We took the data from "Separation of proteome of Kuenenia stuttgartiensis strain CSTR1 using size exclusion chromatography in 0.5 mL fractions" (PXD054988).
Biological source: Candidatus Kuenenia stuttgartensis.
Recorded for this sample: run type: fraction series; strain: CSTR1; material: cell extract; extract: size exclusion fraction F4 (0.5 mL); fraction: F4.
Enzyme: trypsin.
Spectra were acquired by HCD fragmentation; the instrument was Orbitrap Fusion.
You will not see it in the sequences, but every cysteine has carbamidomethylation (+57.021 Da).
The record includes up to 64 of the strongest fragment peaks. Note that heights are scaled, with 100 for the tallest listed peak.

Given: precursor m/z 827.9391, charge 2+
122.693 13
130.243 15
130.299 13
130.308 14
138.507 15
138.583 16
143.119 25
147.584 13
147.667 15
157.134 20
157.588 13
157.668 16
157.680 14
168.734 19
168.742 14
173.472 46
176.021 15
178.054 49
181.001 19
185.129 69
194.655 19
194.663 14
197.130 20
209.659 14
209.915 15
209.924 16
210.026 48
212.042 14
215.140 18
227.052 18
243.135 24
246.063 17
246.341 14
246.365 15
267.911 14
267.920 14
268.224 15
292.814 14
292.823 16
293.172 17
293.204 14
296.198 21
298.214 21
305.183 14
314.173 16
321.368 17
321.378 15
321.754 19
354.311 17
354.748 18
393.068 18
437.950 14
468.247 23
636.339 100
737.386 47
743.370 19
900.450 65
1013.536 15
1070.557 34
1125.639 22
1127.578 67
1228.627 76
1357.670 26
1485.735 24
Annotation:
- 157.134: a2+
- 185.129: b2+
- 298.214: b3+
- 305.183: y3+
- 314.173: int(ALE)
- 468.247: y4+
- 636.339: y6+
- 737.386: y7+
- 900.450: y8+
- 1013.536: y9+
- 1070.557: y10+
- 1127.578: y11+
- 1228.627: y12+
- 1357.670: y13+
Matches: {"IALETGGLYTPAYGTK": "99%"}
PTMs: none; Molecular formula: C76H119N17O24; Error: +1.4 ppm; Share of listed intensity explained: 39%; Stretches of unproven order: I1-A2, P11-A12, G14-K16